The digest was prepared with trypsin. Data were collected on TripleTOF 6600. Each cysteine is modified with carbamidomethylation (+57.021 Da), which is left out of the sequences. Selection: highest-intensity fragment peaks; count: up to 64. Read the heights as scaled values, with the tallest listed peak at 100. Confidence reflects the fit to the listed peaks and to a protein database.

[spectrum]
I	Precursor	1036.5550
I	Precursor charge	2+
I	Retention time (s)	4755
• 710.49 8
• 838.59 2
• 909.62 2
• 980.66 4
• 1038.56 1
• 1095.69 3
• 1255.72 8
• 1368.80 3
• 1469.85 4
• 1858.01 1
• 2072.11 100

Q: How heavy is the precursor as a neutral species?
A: Neutral mass: 2071.095 Da; formula: (m/z − 1.00728) × 2.

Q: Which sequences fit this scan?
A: DVTTGETLCDAAKPIILVR [0.99]

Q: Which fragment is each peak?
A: {"prec+": 2072.11, "y6+": 710.49, "y11+": 1255.72, "y13+": 1469.85, "y9+": 980.66, "y12+": 1368.80, "y10+": 1095.69, "y8+": 909.62, "y7+": 838.59, "y17+": 1858.01}

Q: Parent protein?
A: Elongation factor G (fusA, A0A5E6TPG5), residues 391 to 409.

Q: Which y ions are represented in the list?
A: y6, y7, y8, y9, y10, y11, y12, y13 and y17.

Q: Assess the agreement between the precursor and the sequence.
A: We calculate m/z 1036.5564, so the error is -1.4 ppm.